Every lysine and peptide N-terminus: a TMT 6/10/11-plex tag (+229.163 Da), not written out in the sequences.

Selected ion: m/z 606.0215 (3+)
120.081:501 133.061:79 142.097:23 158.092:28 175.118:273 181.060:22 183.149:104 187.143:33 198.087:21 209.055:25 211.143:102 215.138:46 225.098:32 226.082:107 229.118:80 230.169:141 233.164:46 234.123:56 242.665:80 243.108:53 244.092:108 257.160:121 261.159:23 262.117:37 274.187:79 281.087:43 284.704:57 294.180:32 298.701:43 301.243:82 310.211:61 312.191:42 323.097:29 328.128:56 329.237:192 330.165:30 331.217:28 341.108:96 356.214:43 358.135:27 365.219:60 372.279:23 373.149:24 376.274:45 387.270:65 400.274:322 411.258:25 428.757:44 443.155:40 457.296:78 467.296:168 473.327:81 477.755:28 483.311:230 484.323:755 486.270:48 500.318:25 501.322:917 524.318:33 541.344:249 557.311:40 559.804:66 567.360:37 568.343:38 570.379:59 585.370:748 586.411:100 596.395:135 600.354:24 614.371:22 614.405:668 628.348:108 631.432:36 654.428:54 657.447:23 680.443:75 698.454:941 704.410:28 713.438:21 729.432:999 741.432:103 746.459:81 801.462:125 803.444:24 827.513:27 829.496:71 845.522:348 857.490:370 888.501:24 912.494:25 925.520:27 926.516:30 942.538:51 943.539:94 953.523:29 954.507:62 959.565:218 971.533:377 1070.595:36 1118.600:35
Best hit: VATLDQNFLTPIVR
Assignment confidence: 0.99
Modifications: only the fixed ones | Elemental formula: C80[13C]4H139N20[15N]O23 | Monoisotopic mass: 1815.0457 Da | Error: -1.7 ppm | Cleavages seen: 13 of 13 | Protein: Acyltransferase (Dmel\CG1941, Q7JYK2) | Position in protein: 145-158 | Organism: Drosophila melanogaster
Fragment matches: 120.081 = F immonium | 158.092 = y1-NH3+ | 175.118 = y1+ | 183.149 = int. PI-CO | 187.143 = int. TL-CO | 211.143 = int. PI | 215.138 = int. TL | 229.118 = int. LD | 230.169 = cleaved tag | 233.164 = int. FL-CO | 234.123 = int. NF-CO | 242.665 = y4++ | 243.108 = int. QN | 244.092 = int. DQ | 257.160 = y2-NH3+ | 261.159 = int. FL | 262.117 = int. NF | 274.187 = y2+ | 294.180 = int. LTP-H2O | 301.243 = a1+ | 310.211 = int. PIV | 312.191 = int. LTP | 329.237 = b1+ | 330.165 = int. TLD | 358.135 = int. DQN | 372.279 = a2+ | 387.270 = y3+ | 400.274 = b2+ | 411.258 = int. TPIV | 467.296 = y4-NH3+ | 473.327 = a3+ | 483.311 = b3-H2O+ | 484.323 = y4+ | 501.322 = b3+ | 567.360 = y5-H2O+ | 568.343 = y5-NH3+ | 585.370 = y5+ | 586.411 = a4+ | 596.395 = b4-H2O+ | 614.405 = b4+ | 680.443 = y6-H2O+ | 698.454 = y6+ | 729.432 = b5+ | 827.513 = y7-H2O+ | 829.496 = a6+ | 845.522 = y7+ | 857.490 = b6+ | 942.538 = y8-NH3+ | 943.539 = a7+ | 953.523 = b7-H2O+ | 954.507 = b7-NH3+ | 959.565 = y8+ | 971.533 = b7+ | 1070.595 = y9-NH3+ | 1118.600 = b8+

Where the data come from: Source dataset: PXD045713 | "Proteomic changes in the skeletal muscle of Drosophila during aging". The sample was sourced from Drosophila melanogaster. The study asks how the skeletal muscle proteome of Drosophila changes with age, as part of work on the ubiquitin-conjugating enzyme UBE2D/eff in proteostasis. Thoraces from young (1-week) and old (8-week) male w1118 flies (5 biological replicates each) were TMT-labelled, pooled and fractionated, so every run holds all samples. Experimental condition: run type: fraction series; strain: w1118; material: thorax (skeletal muscle), male; mixed conditions: age 1 week and 8 weeks; fraction: 4. Digestion: trypsin. The instrument was Orbitrap Fusion, and the fragmentation method was HCD.